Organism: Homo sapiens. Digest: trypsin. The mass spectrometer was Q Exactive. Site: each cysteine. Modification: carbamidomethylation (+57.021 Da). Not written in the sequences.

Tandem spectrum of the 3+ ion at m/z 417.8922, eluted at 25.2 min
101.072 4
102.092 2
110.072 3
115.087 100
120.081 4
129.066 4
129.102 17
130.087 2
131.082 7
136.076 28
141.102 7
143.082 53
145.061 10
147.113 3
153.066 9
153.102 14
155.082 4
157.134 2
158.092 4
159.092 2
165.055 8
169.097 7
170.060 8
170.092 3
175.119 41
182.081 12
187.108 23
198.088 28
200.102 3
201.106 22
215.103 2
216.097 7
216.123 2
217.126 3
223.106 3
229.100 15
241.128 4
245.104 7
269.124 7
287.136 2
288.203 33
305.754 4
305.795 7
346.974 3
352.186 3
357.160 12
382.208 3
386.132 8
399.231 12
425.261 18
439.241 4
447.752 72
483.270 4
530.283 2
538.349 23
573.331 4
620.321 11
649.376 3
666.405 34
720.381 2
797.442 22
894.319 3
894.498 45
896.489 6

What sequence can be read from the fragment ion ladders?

Converting the precursor at m/z 417.8922 (3+) to neutral mass gives 1250.655 Da.

y series, read from the C-terminus, starting from water plus a proton (19.018):
y1 175.119: +156.101 = R
y2 288.203: +113.084 = L/I
y3 425.261: +137.058 = H
y4 538.349: +113.088 = L/I
y5 666.405: +128.056 = Q
y6 797.442: +131.037 = M
y7 894.498: +97.056 = P
Difference between MH+ and the last y ion: 357.16 = a gap, left open

From the N-terminus, the b series, with one proton (1.007) as its origin:
b2 143.082: +142.075 = a mass that would fit A + A
b3 200.102: +57.020 = G
b4 287.136: +87.034 = S

Given the precursor mass, the b ion at 287.136 and the y ion at 894.498 break bonds that are 71.04 apart: A

Result: <142.075>GSAPMQLHLR, incomplete where a mass is shown. Any L could be I.

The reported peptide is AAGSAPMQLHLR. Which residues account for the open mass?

- AA: calculated 142.074, observed 142.075
The peptide's calculated mass is 1250.655 Da.

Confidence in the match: secure, 99%
Annotated peaks:
imm(Q)	101.07
imm(H)	110.07
a2	115.09
AG internal	129.07
AP-CO internal	141.10
b2	143.08
GS internal	145.06
y1-NH3	158.09
AP internal	169.10
y1	175.12
AGS-H2O internal	198.09
b3	200.10
PM-CO internal	201.11
AGS internal	216.10
PM internal	229.10
b4-H2O	269.12
b4	287.14
y2	288.20
PMQ internal	357.16
y6++	399.23
y3	425.26
y7-NH3++	439.24
y7++	447.75
y8++	483.27
b11-H2O++	530.28
y4	538.35
y5-NH3	649.38
y5	666.41
PMQLHL internal	720.38
y6	797.44
y7	894.50